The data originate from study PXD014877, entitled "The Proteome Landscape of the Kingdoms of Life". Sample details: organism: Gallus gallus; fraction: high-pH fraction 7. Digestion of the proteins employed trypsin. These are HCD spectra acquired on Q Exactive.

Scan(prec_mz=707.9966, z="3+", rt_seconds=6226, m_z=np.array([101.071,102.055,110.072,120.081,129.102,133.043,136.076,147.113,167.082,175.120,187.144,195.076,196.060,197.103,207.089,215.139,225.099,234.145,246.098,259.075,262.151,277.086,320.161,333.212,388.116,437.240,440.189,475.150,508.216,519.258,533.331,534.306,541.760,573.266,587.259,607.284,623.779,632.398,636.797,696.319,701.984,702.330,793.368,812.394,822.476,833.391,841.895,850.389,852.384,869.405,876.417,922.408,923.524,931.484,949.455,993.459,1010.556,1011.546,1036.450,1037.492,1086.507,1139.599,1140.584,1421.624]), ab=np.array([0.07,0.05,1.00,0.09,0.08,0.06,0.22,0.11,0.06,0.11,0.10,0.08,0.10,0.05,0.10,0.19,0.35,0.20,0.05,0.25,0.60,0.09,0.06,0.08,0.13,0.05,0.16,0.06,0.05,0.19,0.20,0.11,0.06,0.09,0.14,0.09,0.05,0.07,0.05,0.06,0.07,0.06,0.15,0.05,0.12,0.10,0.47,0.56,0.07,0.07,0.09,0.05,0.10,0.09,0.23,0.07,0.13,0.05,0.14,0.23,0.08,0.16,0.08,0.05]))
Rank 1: HSTNPPLEC[+57.0215]HVGWVMDSR
Chance of being right: 0.90
Modified residues: carbamidomethylation on C9
Matched intensity: 55%
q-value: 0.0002
Assignments: Imm-E at 102.055, Imm-H at 110.072, Imm-C(cam) at 133.043, y(1)+ at 175.120, a(2)+ at 197.103, b(2)-H2O+ at 207.089, b(2)+ at 225.099, y(4)-NH3++ at 246.098, y(2)+ at 262.151, internal PPLE at 437.240, b(4)+ at 440.189, y(4)+ at 508.216, b(10)++ at 587.259, y(5)+ at 607.284, y(10)++ at 623.779, b(11)++ at 636.797, p-H2O+++ at 701.984, y(6)+ at 793.368, y(14)-NH3++ at 833.391, y(14)++ at 841.895, y(7)+ at 850.389, b(8)+ at 876.417, b(16)-NH3++ at 922.408, y(8)+ at 949.455, b(9)+ at 1036.450, y(9)+ at 1086.507